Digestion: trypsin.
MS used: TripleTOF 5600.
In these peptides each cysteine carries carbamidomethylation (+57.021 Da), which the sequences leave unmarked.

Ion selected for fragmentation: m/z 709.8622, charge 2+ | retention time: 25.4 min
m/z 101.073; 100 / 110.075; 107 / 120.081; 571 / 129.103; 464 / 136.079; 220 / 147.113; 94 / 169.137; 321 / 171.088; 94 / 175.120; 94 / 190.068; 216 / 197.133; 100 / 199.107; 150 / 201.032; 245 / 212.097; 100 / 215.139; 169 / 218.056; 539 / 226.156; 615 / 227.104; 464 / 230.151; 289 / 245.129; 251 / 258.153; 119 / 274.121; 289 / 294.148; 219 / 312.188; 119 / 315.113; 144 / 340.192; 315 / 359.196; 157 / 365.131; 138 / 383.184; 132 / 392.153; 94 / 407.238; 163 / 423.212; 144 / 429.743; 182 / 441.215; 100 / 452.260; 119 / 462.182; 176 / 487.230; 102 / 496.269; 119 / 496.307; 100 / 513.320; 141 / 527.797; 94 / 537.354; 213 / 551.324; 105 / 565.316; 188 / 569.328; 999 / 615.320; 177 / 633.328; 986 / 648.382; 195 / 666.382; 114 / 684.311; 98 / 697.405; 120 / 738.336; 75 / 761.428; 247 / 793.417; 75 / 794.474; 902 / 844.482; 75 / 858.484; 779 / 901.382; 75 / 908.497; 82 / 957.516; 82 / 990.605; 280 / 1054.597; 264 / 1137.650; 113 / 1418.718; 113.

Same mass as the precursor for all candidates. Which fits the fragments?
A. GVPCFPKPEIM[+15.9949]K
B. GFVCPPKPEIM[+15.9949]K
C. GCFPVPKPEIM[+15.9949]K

C, i.e. GCFPVPKPEIM[+15.9949]K.

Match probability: 0.99
Annotated peaks:
mz,ion
569.33,y5-CH4SO
633.33,y5
794.47,y7-CH4SO
858.48,y7
120.08,immonium F
218.06,b2
129.10,y1-H2O
230.15,y2-CH4SO
990.61,y9-CH4SO
1054.60,y9
761.43,y6
294.15,y2
429.74,y7 2+
615.32,y5-H2O
462.18,b4
407.24,y3
365.13,b3
1418.72,precursor
147.11,y1
527.80,y9 2+